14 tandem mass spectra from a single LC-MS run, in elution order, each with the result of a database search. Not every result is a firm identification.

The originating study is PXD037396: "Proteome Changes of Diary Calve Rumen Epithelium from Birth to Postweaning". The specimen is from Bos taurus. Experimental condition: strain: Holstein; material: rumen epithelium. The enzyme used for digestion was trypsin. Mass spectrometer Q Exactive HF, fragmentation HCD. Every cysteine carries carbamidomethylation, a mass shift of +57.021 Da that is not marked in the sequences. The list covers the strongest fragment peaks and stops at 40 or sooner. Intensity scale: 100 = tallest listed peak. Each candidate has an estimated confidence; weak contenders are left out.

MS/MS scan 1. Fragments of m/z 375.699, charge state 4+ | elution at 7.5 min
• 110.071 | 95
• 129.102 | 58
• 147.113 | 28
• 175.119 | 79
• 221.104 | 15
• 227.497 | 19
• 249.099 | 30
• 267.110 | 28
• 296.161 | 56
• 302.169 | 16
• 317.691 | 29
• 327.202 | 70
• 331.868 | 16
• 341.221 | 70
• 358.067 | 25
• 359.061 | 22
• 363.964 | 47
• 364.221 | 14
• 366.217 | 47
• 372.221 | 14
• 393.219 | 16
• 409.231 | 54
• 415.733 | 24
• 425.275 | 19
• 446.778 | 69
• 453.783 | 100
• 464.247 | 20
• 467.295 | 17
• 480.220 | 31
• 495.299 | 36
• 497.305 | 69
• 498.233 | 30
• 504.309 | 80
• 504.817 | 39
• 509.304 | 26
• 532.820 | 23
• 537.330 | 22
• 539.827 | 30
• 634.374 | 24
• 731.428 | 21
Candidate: ERPDSPSPHRPPK - probable
Elemental formula: C64H102N22O20
Ion assignments: 110.07 imm. H; 129.10 y1-H2O; 147.11 y1; 317.69 y5 2+; 341.22 y3; 366.22 y6 2+; 480.22 b4-H2O; 498.23 b4; 634.37 y5; 731.43 y6

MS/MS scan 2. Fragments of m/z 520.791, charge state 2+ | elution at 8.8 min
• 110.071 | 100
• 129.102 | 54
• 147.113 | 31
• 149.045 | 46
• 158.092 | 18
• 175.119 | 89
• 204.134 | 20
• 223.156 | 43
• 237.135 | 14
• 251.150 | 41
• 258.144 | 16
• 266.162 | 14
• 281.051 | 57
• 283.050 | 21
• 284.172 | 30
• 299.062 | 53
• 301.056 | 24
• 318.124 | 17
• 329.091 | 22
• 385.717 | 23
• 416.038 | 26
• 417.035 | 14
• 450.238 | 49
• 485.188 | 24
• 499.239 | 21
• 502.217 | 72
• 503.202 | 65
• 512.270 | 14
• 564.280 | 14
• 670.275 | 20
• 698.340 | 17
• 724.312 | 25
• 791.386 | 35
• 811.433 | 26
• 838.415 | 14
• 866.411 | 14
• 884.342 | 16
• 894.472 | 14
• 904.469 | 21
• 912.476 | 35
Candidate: KTLELGDHK - confident
Elemental formula: C45H77N13O15
Ion assignments: 110.07 imm. H; 129.10 y1-H2O; 147.11 y1; 266.16 y2-H2O; 284.17 y2; 698.34 y6; 811.43 y7; 894.47 b8; 912.48 y8

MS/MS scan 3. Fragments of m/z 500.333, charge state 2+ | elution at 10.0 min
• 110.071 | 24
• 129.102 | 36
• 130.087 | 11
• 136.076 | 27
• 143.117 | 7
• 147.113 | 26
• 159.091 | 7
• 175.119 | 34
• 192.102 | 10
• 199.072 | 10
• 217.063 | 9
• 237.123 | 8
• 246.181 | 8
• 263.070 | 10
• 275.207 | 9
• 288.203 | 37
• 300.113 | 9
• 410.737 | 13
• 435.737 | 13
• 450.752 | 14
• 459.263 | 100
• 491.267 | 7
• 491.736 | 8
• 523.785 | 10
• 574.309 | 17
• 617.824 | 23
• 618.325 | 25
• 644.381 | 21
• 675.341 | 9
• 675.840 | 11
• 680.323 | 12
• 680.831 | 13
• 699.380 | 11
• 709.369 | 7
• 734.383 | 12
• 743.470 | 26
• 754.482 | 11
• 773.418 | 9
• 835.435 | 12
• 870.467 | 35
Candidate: KKVEIGVVK - probable
Elemental formula: C46H86N12O12
Ion assignments: 129.10 y1-H2O; 130.09 y1-NH3; 147.11 y1; 246.18 y2; 743.47 y7; 754.48 b7

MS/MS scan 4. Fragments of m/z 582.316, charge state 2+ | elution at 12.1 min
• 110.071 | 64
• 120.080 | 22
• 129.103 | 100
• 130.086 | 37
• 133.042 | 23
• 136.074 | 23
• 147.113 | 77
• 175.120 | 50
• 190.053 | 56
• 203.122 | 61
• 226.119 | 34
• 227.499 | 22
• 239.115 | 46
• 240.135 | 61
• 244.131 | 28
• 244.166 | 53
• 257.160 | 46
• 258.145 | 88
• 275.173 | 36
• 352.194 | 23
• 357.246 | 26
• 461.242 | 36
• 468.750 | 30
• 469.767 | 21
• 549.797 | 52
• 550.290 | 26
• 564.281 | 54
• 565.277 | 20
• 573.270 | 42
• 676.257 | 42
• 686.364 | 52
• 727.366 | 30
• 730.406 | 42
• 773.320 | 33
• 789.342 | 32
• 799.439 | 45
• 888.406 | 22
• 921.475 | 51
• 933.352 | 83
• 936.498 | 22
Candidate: NLHLISSHSR - confident
Elemental formula: C49H82N18O15
Ion assignments: 110.07 imm. H; 175.12 y1; 461.24 b4-NH3; 468.75 y8 2+; 573.27 y5; 686.36 y6; 799.44 y7; 936.50 y8

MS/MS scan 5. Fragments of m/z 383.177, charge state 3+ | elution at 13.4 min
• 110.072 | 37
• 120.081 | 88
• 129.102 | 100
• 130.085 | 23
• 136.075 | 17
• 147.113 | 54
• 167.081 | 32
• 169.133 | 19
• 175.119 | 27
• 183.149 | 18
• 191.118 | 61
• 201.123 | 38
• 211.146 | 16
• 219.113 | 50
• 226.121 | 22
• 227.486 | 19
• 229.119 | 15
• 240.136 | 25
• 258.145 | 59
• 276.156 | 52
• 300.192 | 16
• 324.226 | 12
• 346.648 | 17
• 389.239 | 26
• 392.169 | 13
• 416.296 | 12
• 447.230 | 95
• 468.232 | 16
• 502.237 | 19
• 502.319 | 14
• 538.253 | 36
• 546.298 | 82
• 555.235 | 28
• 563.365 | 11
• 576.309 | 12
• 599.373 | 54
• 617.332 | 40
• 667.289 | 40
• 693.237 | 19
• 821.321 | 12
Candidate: QMPVHYGCR - probable
Elemental formula: C48H74N16O13S2
Ion assignments: 110.07 imm. H; 136.08 imm. Y; 175.12 y1; 346.65 y5 2+; 392.17 y3; 555.24 y4

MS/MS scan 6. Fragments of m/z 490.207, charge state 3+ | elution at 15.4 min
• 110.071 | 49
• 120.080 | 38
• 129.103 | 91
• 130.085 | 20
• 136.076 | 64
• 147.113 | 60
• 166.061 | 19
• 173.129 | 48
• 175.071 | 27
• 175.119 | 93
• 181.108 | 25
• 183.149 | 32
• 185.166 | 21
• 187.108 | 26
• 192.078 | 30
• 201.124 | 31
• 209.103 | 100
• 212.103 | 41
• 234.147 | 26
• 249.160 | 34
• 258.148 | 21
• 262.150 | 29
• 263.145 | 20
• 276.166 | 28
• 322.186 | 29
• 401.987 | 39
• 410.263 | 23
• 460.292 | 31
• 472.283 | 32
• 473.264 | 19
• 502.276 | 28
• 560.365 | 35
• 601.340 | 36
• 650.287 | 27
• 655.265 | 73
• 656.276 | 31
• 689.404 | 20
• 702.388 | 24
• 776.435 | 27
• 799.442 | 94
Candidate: no peptide assigned
Part of the spectrum fits: AHIAFKPTVAQQR, charge 3, m/z 489.61; its peaks: 175.12 y1; 209.10 b2; 322.19 b3; 502.28 y4; 601.34 y5; 702.39 y6; 799.44 y7

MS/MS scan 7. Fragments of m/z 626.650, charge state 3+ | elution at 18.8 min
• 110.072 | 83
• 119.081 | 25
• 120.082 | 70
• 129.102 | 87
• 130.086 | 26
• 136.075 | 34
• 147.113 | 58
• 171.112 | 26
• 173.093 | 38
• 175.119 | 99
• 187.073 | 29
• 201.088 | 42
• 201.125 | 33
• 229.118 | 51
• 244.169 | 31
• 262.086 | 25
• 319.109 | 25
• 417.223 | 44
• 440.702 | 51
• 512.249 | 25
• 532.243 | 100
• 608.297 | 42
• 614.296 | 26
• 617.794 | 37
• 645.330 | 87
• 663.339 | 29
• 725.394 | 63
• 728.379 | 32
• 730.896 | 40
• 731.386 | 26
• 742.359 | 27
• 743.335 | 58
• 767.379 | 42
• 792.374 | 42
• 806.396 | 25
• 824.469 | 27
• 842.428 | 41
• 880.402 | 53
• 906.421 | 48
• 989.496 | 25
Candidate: TCGVHSQYLRPAYPTK - likely
Ion assignments: 110.07 imm. H; 129.10 y1-H2O; 130.09 y1-NH3; 136.08 imm. Y; 147.11 y1; 262.09 b2; 319.11 b3; 730.90 y12 2+; 767.38 b13 2+

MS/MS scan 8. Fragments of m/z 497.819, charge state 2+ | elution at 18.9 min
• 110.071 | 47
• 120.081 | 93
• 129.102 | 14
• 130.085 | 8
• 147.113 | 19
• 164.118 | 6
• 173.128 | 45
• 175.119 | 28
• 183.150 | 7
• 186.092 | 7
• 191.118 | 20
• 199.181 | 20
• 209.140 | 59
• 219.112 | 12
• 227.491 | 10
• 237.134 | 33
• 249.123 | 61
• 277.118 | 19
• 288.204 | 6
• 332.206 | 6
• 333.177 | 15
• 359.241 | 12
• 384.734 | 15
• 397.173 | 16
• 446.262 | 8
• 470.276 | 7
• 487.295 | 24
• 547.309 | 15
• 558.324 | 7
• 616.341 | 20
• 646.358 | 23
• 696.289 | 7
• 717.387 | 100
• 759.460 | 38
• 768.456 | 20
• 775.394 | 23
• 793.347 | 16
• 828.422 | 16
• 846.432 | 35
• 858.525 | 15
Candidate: LLPLKGPEK - probable
Elemental formula: C47H83N11O12
Ion assignments: 129.10 y1-H2O; 130.09 y1-NH3; 147.11 y1; 199.18 a2; 384.73 y7 2+; 558.32 y5; 768.46 y7
Likely co-fragmented peptide: HVLVTLGEK, charge 2, m/z 498.30; its peaks: 237.13 b2; 333.18 y3; 446.26 y4; 547.31 y5; 759.46 y7; 858.53 y8

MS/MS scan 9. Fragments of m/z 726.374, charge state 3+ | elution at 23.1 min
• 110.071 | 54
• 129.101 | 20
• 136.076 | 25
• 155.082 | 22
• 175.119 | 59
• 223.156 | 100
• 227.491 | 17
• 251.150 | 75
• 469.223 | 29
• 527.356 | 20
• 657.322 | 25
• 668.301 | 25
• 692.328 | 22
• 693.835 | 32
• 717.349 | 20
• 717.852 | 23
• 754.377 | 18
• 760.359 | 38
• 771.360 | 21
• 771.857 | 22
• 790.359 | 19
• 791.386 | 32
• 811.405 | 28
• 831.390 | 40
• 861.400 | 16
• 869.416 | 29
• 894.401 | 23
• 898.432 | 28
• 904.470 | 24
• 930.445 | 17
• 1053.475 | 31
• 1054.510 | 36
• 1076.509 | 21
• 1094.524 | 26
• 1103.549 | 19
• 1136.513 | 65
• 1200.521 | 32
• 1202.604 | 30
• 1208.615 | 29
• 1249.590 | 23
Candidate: ASYNNTQIHVVSAAHQPLAR - possible; else LTDNQTSTMIKATARSAPDR - unlikely
Ion assignments, taking the likeliest candidate: 110.07 imm. H; 136.08 imm. Y; 175.12 y1

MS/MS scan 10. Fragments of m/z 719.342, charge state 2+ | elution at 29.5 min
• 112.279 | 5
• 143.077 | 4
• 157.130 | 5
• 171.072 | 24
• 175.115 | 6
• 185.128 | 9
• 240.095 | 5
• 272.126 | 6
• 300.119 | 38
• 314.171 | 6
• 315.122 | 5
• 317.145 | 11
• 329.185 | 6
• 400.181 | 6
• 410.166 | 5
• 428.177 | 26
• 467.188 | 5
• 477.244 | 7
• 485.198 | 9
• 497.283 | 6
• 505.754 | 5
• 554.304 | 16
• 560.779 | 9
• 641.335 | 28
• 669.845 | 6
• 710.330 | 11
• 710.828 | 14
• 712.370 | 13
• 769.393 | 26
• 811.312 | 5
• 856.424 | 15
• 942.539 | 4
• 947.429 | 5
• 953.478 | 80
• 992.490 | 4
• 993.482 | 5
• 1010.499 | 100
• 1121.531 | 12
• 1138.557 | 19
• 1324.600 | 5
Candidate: LAEISLGM[Oxidation]DDETK - probable
Elemental formula: C59H100N14O25S
Ion assignments: 185.13 b2; 314.17 b3; 710.33 precursor-H2O 2+; 710.83 precursor-NH3 2+; 811.31 y7; 947.43 y9-CH4SO; 1324.60 y12

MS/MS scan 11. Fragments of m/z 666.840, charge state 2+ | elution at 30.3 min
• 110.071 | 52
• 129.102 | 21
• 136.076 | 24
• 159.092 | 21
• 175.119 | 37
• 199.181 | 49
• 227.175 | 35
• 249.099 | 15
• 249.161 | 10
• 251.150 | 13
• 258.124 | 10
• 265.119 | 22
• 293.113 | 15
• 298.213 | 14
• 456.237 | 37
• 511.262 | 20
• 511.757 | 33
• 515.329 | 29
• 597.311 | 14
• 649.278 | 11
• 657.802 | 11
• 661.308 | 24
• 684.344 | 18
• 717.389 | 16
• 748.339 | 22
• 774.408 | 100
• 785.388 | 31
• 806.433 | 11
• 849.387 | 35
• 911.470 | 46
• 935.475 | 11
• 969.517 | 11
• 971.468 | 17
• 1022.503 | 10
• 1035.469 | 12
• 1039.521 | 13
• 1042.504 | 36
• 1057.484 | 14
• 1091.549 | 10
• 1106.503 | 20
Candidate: LIAWTSPQNM[Oxidation]R - confident
Elemental formula: C58H93N17O17S
Ion assignments: 159.09 imm. W; 175.12 y1; 199.18 a2; 227.18 b2; 298.21 b3; 597.31 y5-CH4SO; 661.31 y5; 684.34 y6-CH4SO; 748.34 y6; 785.39 y7-CH4SO; 849.39 y7; 971.47 y8-CH4SO; 1035.47 y8; 1042.50 y9-CH4SO; 1106.50 y9

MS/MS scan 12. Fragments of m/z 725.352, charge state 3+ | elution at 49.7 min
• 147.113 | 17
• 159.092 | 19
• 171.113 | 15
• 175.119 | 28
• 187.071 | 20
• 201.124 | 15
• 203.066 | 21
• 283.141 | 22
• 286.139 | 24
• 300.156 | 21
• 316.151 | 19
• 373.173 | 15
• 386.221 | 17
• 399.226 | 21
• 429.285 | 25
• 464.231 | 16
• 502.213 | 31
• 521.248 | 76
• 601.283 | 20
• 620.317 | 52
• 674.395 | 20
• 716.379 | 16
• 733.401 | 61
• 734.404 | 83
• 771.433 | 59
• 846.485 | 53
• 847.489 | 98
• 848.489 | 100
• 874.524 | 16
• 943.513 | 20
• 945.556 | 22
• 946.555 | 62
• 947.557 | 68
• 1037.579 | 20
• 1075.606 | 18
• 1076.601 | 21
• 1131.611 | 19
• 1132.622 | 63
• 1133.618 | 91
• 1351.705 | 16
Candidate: QMVGQVNVEMDATPGIDLTR - possible
Ion assignments: 175.12 y1; 386.22 y7 2+; 771.43 y7; 943.51 y9
Likely co-fragmented peptide: SDIGEVILVGGMTR, charge 2, m/z 723.88; its peaks: 203.07 b2; 316.15 b3; 373.17 b4; 464.23 y4; 502.21 b5; 521.25 y5; 601.28 b6; 620.32 y6; 733.40 y7; 846.49 y8; 945.56 y9; 1131.61 y11

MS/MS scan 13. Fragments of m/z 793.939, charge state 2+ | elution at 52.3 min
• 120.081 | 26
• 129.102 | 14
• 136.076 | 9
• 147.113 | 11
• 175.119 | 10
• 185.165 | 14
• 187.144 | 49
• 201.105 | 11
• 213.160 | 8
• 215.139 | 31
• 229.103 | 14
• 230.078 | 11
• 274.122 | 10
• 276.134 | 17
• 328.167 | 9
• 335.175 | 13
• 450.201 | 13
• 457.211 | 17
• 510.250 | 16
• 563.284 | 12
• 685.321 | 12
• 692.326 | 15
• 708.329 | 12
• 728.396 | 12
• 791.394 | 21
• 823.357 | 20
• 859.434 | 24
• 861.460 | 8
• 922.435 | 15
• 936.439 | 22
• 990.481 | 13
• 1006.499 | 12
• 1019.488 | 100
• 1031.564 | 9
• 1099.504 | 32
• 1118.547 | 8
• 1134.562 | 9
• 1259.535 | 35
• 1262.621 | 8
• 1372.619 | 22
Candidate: IVSQQGITAWVAWK - possible; else IVSQQGLTAWVAWK - possible
Ion assignments, taking the likeliest candidate: 129.10 y1-H2O; 147.11 y1; 185.17 a2; 213.16 b2; 728.40 y13-H2O 2+; 861.46 y7; 1031.56 y9

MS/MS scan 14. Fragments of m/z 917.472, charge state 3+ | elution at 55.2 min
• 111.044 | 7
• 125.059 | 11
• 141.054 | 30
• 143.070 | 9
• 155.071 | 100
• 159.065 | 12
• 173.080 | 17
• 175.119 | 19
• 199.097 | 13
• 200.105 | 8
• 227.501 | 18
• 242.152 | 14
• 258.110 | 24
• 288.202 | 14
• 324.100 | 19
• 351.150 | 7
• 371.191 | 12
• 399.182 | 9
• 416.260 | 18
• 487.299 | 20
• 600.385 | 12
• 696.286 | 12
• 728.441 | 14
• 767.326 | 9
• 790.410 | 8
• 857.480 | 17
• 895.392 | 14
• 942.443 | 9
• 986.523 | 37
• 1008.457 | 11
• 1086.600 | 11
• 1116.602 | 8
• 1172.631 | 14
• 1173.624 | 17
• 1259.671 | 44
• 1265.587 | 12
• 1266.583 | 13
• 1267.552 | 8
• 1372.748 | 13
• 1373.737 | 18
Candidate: YCMQLAQIQELISSVEEQLAQLR - confident
Elemental formula: C118H196N32O39S2
Ion assignments: 175.12 y1; 200.11 internal-AQ; 242.15 internal-QL; 258.11 internal-QE; 288.20 y2; 324.10 b2; 371.19 internal-IQE; 416.26 y3; 487.30 y4; 600.39 y5; 696.29 b5; 728.44 y6; 767.33 b6; 857.48 y7; 895.39 b7; 986.52 y8; 1008.46 b8; 1172.63 y10; 1259.67 y11; 1265.59 b10; 1266.58 b10 iso1; 1372.75 y12